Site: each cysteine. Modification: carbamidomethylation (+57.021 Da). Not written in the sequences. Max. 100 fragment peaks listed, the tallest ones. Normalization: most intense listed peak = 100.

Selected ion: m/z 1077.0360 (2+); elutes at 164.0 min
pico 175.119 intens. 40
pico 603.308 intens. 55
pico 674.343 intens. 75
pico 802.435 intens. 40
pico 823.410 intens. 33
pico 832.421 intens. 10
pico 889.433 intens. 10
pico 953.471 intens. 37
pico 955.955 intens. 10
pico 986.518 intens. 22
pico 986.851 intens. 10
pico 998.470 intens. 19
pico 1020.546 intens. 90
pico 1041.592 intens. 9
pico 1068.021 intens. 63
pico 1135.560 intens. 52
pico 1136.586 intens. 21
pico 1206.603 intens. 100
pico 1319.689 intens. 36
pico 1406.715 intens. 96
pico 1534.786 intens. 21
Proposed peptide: VFQDQQSLADAFKAGELER picked at isotope +1 - 0.85; else IFDDQQSLADAFKAGELER - 0.05
More than one peptide fits the precursor and some of the fragments.
Chemical formula: C94H146N26O32
Matched intensity: 88%
Measured neutral mass: 2152.057 Da (M+1 peak)
Order not fixed by the main ion series: V1-F2, D4-Q5, A11-F12, G15-E18
Annotation under the best match: {"y1": 175.119, "y5": 603.308, "y6": 674.343, "y7": 802.435, "y9": 1020.546, "y10": 1135.560, "y11": 1206.603, "y12": 1319.689, "y13": 1406.715, "y14": 1534.786, "y16++": 889.433, "y17++": 953.471, "y15-NH3++": 823.410, "parent-NH3++": 1068.021}

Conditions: Sample species: Pseudomonas putida KT2440. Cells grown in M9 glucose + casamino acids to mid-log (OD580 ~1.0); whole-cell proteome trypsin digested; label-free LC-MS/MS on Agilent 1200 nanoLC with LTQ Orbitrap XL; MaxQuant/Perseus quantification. Sample conditions: strain: PaW85 (KT2440 isogenic); material: whole cells; genotype: rluA deletion; medium: M9 glucose + casamino acids; time: mid-log phase. Digestion: trypsin. Instrument used: LTQ Orbitrap XL.